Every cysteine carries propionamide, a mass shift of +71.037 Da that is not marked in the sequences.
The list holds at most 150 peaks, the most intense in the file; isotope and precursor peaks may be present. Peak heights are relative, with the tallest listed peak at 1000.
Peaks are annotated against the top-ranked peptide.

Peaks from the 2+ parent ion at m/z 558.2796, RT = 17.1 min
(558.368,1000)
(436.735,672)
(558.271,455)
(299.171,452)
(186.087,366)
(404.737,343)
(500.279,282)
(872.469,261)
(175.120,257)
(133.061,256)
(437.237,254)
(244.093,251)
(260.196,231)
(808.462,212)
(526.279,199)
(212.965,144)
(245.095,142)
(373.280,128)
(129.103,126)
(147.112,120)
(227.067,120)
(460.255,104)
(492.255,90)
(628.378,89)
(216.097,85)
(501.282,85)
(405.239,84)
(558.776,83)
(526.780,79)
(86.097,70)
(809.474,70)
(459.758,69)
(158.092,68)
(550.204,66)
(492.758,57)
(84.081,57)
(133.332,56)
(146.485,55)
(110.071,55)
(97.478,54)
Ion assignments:
m/z 175.120: y1
m/z 500.279: y4
m/z 628.378: y5
m/z 872.469: y7
m/z 436.735: y7^2+
m/z 244.093: b2
m/z 158.092: y1-17
m/z 808.462: y7-64
m/z 404.737: y7-64^2+
m/z 492.255: y8-17^2+
m/z 227.067: b2-17
m/z 216.097: a2
m/z 526.279: p-64^2+
m/z 245.095: PM[+15.9949] internal
m/z 84.081: imm K-17
m/z 86.097: imm L/I
m/z 405.239: y7-64^2+ 13C
m/z 437.237: y7^2+ 13C
m/z 492.758: y8-17^2+ 13C
m/z 501.282: y4 13C
m/z 526.780: p-64^2+ 13C
Peptide: DQPM[+15.9949]KPLDR
Confidence in the match: 99%
Modified residues: oxidation on M4
Chemical formula: C46H78N14O16S
Monoisotopic mass: 1114.5441 Da
Precursor error: +0.5 ppm
Share of listed intensity explained: 49%
Backbone bonds with an ion: 4 of 8
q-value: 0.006
Order taken from the database: D1-Q2, P3-M4, P6-D8

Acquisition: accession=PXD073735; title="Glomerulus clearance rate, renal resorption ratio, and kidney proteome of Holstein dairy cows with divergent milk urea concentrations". The biological material was derived from Bos taurus. The sample was digested using trypsin. Data were collected on Q Exactive HF.